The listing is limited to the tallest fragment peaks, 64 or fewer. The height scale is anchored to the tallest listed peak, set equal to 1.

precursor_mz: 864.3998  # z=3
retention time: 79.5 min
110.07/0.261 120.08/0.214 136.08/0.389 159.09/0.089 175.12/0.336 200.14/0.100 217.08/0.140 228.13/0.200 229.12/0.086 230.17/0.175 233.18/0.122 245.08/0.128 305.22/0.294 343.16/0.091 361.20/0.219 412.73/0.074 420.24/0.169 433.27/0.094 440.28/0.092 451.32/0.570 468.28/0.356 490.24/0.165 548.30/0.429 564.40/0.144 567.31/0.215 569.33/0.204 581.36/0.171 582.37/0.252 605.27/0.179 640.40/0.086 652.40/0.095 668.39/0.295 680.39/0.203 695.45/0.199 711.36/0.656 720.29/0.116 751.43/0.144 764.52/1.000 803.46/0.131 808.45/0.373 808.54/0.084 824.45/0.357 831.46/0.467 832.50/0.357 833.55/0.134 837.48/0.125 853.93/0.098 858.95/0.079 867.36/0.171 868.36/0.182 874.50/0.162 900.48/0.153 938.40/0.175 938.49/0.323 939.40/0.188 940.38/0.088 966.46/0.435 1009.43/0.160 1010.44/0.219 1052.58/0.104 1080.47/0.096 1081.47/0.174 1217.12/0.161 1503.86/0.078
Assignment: (tmtpro)-QDYINLDESEAAAFDDEWR
Confidence in the match: 0.99
Modifications: a TMTpro tag on the N-terminus
Chemical formula: C107[13C]7H164N26[15N]2O41
Calculated mass: 2590.1784 Da
Mass error: -0.3 ppm
Intensity explained: 36%
Protein match: Myeloid leukemia factor 2 (MLF2, Q15773)
Residues: 179-197
Peak labels:
ion	m/z
y1	175.12
y2	361.20
y3	490.24
y4	605.27
y5	720.29
y6	867.36
y7	938.40
y8	1009.43
y9	1080.47
b1	433.27
b2	548.30
b3	711.36
b4	824.45
b5	938.49
int(NLD)	343.16
imm. F	120.08
imm. Y	136.08
imm. W	159.09
whole tag	305.22
y6 13C	868.36
y7 13C	939.40

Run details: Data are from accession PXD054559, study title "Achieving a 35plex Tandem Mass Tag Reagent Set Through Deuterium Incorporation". The sample was sourced from Homo sapiens. The sample: material: cells. The peptides come from proteins digested with trypsin. The data were collected using HCD fragmentation.